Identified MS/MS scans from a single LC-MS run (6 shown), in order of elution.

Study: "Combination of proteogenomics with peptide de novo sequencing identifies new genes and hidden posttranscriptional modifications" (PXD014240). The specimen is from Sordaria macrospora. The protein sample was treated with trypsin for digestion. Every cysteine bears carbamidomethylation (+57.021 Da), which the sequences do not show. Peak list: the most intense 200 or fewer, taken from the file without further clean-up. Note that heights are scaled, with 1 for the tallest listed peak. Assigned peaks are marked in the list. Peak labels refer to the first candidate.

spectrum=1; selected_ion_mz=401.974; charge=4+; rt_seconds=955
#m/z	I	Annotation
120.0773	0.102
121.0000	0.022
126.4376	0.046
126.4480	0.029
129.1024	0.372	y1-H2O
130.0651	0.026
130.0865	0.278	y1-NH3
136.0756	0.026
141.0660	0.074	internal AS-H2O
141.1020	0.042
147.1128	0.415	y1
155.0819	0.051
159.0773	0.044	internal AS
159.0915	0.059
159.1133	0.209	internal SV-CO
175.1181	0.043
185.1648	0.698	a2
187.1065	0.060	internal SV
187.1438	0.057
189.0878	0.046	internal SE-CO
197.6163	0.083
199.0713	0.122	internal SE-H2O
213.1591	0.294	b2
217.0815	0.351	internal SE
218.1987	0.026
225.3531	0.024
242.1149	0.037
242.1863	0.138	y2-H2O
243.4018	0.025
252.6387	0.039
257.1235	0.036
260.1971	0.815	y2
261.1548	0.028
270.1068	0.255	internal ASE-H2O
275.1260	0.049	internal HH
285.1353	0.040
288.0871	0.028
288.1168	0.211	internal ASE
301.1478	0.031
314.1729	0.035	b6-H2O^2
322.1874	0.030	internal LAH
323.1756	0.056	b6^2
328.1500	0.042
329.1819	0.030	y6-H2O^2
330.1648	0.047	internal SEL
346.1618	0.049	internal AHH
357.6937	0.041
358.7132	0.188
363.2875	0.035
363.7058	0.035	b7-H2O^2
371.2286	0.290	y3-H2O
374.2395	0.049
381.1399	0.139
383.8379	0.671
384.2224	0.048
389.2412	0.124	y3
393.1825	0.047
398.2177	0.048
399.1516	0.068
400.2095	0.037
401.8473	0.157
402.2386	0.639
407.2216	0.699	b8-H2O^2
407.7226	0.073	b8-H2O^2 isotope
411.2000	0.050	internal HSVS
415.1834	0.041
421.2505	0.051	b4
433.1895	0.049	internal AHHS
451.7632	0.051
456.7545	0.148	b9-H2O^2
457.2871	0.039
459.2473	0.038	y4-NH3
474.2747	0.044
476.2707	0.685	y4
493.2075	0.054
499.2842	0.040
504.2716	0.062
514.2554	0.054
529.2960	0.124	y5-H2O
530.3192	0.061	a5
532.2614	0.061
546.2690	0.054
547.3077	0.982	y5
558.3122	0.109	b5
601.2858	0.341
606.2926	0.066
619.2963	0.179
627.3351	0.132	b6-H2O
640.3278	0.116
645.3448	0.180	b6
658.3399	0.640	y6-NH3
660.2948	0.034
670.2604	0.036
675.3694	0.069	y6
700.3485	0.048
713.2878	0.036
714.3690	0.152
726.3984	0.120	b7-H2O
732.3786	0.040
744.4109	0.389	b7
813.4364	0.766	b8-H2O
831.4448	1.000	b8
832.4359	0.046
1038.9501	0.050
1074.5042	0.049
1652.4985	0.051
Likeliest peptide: VLAHHSVSVQASELK (very strong, 99%)

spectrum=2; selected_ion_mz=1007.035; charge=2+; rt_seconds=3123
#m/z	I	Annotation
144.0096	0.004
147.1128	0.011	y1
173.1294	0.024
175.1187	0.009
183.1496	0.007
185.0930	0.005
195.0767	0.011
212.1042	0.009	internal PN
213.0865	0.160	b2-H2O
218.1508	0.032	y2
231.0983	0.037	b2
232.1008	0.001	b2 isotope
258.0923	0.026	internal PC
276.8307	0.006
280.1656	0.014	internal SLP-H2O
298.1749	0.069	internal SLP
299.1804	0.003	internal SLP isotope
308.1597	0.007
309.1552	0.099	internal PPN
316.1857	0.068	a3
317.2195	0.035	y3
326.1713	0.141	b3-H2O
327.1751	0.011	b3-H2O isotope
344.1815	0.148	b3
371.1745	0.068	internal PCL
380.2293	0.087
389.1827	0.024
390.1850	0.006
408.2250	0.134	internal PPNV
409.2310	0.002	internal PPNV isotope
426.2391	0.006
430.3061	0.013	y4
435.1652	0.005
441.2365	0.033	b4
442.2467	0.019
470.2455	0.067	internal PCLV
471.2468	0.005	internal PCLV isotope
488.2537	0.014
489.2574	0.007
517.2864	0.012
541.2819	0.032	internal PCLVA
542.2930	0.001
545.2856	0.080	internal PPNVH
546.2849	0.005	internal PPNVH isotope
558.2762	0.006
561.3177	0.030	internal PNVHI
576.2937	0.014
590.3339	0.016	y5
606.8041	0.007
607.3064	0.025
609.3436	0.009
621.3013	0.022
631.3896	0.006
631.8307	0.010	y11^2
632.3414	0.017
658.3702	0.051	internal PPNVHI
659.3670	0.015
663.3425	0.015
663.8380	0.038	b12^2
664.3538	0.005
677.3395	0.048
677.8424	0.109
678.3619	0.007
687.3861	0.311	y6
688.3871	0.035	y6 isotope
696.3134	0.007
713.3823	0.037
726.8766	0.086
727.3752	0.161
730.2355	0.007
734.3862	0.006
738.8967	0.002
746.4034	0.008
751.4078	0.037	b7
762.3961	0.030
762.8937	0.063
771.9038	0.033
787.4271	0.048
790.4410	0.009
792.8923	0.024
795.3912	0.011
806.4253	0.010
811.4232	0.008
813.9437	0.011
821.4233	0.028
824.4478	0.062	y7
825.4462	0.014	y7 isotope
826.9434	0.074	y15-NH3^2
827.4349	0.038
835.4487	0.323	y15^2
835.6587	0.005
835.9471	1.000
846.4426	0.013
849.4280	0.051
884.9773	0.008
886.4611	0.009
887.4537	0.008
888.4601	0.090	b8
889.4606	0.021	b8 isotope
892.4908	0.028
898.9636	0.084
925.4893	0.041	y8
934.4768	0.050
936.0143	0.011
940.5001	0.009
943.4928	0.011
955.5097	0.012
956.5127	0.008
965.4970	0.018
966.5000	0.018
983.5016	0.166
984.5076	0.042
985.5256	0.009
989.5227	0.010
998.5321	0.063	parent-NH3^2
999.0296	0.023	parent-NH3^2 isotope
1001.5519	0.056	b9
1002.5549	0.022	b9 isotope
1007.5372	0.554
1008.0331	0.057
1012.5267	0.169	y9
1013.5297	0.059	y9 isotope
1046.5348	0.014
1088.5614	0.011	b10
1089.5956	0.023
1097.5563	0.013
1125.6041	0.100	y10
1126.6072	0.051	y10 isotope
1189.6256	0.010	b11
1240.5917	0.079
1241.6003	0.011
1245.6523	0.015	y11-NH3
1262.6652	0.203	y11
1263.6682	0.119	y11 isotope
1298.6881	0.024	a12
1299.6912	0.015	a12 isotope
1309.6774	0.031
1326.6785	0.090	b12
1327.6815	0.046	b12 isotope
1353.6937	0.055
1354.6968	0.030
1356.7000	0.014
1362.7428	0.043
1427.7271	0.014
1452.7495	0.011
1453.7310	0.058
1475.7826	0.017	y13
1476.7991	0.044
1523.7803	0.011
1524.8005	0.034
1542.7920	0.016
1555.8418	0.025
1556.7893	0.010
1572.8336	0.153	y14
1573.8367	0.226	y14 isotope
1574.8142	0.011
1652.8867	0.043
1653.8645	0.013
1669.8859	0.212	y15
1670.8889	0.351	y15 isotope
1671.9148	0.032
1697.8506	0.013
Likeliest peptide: [+42.0106]-TSLPPNVHISTHPCLVAK (very strong, 99%)

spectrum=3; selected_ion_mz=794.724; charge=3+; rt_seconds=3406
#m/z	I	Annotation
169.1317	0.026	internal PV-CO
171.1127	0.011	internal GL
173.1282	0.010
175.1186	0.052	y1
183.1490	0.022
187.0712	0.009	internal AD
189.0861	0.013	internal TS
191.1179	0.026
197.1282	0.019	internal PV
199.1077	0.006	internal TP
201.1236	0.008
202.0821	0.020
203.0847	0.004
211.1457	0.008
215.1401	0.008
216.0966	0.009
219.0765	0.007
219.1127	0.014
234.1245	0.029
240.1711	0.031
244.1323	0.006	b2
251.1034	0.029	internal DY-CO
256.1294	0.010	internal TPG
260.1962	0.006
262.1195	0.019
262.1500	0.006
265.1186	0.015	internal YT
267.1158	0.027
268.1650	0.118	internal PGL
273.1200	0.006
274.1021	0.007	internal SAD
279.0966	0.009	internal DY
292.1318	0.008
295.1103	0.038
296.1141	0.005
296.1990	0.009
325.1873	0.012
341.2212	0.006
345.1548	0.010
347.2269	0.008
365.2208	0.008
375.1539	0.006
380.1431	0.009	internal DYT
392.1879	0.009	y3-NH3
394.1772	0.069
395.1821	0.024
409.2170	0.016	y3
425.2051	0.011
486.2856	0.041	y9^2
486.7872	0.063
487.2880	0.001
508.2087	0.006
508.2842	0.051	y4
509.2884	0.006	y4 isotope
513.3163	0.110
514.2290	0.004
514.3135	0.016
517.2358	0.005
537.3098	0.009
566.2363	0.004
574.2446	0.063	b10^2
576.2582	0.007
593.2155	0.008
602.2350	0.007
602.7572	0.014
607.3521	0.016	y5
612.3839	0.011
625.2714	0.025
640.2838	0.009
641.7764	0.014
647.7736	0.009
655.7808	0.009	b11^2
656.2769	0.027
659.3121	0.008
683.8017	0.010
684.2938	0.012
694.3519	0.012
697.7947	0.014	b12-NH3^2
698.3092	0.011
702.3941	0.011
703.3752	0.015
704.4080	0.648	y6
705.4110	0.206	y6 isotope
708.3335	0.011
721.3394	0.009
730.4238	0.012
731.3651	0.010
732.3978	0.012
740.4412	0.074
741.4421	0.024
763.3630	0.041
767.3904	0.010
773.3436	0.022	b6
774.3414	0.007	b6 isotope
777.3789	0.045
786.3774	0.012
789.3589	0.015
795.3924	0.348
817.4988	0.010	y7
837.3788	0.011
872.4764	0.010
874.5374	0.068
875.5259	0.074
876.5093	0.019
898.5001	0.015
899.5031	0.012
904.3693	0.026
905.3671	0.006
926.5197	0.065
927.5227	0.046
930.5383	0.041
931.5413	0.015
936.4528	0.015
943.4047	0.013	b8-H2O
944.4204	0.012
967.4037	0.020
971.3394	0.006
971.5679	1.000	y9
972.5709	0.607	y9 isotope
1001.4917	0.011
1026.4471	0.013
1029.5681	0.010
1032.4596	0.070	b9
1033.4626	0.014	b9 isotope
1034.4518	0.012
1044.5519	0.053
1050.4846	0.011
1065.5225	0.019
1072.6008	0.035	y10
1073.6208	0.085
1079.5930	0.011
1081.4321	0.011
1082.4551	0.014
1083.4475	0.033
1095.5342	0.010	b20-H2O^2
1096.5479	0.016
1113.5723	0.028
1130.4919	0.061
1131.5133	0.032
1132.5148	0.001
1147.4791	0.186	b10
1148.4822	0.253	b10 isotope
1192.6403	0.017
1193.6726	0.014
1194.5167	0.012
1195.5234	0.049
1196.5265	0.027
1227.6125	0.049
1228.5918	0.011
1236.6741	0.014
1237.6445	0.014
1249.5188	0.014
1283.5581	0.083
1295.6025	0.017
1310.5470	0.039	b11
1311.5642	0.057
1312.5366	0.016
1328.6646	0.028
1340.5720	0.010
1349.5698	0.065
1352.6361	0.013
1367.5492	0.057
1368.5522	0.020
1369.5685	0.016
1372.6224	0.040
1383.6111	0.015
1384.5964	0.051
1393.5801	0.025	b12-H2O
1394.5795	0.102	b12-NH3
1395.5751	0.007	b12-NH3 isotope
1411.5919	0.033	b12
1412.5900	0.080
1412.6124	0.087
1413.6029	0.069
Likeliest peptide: DKDREETSADYTPGLPVVSFR (very strong, 99%)

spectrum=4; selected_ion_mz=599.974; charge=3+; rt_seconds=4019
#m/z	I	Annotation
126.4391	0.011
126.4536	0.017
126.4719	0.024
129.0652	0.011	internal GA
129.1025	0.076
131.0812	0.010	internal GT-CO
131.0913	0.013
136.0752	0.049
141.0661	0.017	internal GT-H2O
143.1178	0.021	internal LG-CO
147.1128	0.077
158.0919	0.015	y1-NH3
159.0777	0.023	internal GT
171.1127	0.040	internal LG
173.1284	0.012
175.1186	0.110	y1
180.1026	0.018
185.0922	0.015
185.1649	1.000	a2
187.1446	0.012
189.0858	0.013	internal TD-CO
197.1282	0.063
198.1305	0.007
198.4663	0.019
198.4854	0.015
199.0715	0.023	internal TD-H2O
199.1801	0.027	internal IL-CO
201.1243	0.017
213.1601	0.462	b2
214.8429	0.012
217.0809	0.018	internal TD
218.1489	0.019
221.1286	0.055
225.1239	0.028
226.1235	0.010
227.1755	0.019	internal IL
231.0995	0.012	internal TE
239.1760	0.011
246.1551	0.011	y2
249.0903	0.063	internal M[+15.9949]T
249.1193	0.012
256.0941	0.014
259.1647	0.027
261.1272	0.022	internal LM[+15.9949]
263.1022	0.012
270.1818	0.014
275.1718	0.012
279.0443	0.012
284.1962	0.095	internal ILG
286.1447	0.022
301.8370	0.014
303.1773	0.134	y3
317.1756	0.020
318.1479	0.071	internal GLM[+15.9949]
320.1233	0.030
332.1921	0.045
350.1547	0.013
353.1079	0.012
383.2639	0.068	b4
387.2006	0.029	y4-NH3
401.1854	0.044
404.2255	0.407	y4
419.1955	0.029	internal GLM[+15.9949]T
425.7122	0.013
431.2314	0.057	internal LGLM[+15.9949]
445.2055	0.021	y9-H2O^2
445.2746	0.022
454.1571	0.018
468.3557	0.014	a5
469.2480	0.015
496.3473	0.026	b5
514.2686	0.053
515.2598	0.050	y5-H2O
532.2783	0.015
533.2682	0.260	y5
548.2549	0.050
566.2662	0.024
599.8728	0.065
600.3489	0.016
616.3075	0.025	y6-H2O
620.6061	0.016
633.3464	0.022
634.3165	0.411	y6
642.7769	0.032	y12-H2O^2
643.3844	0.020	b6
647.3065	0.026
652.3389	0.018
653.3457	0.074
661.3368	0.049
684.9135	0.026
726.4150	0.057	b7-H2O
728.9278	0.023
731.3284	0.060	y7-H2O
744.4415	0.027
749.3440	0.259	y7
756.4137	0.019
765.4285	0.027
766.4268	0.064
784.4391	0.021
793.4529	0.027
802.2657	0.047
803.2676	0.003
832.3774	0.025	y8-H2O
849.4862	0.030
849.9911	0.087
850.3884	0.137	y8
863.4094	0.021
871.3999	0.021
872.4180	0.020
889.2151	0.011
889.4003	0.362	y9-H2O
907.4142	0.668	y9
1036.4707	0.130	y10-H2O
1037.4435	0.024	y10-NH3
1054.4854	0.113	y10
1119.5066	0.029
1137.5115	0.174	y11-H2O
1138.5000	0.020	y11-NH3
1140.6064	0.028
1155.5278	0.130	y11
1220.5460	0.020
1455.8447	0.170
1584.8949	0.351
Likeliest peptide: VILGLM[+15.9949]TFGTDTETGAR (very strong, 99%)

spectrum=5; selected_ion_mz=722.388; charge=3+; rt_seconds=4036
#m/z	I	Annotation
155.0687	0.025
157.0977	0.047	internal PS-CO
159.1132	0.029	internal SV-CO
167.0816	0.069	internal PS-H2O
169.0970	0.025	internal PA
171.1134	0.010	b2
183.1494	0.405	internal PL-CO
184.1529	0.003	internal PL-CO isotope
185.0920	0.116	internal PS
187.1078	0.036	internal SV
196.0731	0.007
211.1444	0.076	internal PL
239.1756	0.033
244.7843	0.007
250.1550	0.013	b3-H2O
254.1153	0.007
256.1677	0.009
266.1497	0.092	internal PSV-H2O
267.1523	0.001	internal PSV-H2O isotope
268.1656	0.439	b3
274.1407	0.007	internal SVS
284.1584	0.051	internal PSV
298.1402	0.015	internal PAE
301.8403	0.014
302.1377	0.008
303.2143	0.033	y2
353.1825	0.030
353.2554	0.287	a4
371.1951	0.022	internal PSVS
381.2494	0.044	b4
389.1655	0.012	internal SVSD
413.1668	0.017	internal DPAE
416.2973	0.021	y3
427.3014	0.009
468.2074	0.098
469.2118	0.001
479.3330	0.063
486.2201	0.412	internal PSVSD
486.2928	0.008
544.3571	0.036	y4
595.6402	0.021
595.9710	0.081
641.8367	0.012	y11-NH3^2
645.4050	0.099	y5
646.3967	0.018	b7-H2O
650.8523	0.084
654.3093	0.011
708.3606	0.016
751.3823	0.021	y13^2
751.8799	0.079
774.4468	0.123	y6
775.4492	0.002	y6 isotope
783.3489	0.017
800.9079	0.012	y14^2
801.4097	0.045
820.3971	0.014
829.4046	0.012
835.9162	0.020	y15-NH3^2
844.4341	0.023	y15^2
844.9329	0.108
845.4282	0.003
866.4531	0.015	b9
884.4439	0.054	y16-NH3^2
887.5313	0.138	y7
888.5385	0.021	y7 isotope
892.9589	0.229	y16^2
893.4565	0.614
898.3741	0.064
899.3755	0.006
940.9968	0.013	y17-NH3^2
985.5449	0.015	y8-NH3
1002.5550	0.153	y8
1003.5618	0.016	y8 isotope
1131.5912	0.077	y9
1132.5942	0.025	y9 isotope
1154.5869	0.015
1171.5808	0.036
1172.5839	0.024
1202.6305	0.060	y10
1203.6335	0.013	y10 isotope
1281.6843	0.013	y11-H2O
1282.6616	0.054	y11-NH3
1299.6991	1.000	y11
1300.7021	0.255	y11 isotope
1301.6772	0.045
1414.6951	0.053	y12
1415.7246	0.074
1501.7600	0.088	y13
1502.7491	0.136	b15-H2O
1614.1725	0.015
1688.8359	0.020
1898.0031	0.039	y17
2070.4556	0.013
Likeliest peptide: LGPLPSVSDPAEDLETQLRK (very strong, 98%)

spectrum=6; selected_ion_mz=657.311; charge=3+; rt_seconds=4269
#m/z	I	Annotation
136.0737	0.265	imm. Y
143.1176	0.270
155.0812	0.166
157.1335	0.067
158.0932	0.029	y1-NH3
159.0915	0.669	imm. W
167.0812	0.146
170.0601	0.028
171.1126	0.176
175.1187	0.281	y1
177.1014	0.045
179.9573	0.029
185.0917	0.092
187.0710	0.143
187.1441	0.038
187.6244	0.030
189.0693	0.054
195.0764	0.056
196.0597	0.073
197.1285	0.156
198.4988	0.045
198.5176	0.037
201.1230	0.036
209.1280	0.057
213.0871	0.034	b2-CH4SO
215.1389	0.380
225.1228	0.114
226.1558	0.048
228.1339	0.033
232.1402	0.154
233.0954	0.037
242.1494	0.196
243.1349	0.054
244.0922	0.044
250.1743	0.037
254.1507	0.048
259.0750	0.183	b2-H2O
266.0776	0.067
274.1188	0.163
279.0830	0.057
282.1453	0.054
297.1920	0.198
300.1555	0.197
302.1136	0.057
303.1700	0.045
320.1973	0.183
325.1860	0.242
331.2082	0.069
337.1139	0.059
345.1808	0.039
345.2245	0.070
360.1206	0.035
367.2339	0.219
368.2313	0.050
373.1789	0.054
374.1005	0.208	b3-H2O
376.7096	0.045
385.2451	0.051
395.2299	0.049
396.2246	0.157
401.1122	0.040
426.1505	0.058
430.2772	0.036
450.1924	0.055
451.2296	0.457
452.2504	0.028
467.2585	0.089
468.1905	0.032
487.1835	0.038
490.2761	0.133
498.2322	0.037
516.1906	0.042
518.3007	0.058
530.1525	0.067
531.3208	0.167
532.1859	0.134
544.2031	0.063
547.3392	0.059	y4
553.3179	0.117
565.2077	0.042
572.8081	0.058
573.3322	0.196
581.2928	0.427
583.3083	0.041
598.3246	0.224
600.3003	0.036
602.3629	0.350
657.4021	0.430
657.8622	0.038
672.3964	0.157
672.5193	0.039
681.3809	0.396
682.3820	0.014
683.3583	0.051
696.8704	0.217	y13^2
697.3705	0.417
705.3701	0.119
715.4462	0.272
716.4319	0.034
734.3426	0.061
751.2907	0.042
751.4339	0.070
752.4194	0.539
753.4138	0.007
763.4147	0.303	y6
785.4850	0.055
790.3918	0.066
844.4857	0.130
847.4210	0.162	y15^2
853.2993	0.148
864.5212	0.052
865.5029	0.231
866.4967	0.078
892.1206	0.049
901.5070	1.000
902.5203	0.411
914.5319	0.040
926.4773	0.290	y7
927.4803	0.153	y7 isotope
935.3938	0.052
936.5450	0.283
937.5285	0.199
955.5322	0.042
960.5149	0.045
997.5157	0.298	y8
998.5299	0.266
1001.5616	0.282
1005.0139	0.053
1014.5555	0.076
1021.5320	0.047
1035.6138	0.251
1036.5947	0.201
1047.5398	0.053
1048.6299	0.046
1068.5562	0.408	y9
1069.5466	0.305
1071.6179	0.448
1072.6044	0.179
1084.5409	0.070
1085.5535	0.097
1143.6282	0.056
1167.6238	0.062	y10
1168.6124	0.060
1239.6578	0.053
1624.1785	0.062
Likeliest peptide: EM[+15.9949]DWPGAVAAYSEMIKR (very strong, 99%)
Probable second peptide in the scan: MGFNDQEIVALAGAHALGR (3+, m/z 657.34): b2 189.0693, y2 232.1402, y3 345.2245, y5 553.3179, b5 565.2077, y7 681.3809, y8 752.4194, y9 865.5029, b8 935.3938, y10 936.5450, y11 1035.6138